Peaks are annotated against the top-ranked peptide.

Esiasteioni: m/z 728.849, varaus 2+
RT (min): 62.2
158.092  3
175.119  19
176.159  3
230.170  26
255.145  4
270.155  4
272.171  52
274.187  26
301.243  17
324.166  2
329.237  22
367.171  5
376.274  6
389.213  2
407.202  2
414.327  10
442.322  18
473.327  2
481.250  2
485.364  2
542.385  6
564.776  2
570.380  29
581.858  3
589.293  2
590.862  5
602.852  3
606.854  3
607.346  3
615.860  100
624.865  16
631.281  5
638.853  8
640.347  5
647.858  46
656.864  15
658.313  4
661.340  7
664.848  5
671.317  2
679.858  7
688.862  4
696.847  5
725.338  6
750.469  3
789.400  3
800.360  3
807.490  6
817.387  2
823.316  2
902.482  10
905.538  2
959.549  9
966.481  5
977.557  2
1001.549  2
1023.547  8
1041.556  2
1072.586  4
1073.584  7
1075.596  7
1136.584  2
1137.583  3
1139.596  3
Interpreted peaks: 175.119 y1+, 272.171 y2+, 329.237 b1+, 442.322 b2+, 570.380 b3+, 158.092 y1-NH3+, 255.145 y2-NH3+, 823.316 y7-CH4SO+, 750.469 b5-CH4SO+, 807.490 b6-CH4SO+, 301.243 a1+, 414.327 a2+, 542.385 a3+, 679.858 parent-H3PO4++, 696.847 parent-CH4SO++, 230.170 whole tag
Candidate peptides:
#1 (tmt)-VIQPM(ox)GM(ox)S(ph)PR, 0.99
Modifications: a TMT 6/10/11-plex tag on the N-terminus, oxidation on M5, oxidation on M7 and phosphorylation on S8
Monoisotopic mass: 1455.6818 Da
Share of listed intensity explained: 38%
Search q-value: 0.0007
Source protein: Chaperone Ric-8A (RIC8A, Q9NPQ8)
Taxon: Homo sapiens
Stretches of unproven order: P4-S8

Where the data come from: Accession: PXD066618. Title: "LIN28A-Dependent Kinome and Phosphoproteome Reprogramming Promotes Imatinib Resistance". In terms of species, the sample is from Homo sapiens. Conditions of this sample: material: cells; medium: IMDM with GlutaMAX and 10% fetal bovine serum; extract: pSer/pThr phosphopeptides (Ti4+-IMAC). Protease used: trypsin. Note that the data were acquired on Q Exactive Plus with HCD fragmentation.